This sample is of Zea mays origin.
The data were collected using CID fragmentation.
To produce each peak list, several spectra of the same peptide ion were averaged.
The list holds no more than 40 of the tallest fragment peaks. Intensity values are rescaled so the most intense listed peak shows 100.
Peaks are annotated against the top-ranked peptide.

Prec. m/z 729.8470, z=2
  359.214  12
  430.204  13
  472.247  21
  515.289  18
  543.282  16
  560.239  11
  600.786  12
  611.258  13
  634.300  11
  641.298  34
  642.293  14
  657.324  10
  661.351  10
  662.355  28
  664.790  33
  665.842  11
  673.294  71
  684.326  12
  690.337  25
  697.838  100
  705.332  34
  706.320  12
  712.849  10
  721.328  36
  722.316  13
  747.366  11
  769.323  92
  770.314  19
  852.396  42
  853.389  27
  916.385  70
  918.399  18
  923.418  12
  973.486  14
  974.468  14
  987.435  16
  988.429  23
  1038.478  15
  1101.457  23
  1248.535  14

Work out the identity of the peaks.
{"internal PFNA": 430.20, "b4+": 472.25, "a5+": 515.29, "b5+": 543.28, "y5+": 611.26, "y12-CH4SO++": 641.30, "a6+": 662.36, "y12-NH3++": 664.79, "y12++": 673.29, "b6+": 690.34, "p-CH4SO++": 697.84, "y7-CH4SO+": 705.33, "p-NH3++": 721.33, "b7+": 747.37, "y7+": 769.32, "y7+ isotope": 770.31, "y8-CH4SO+": 852.40, "y8-CH4SO+ isotope": 853.39, "y8+": 916.39, "y9-CH4SO+": 923.42, "y9+": 987.44, "y10+": 1101.46, "y11+": 1248.54}

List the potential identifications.
LPFNAFGTM[Oxidation]AM[Oxidation]AR
Match confidence: confident, 99%

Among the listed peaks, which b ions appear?
b4, b5, b6 and b7.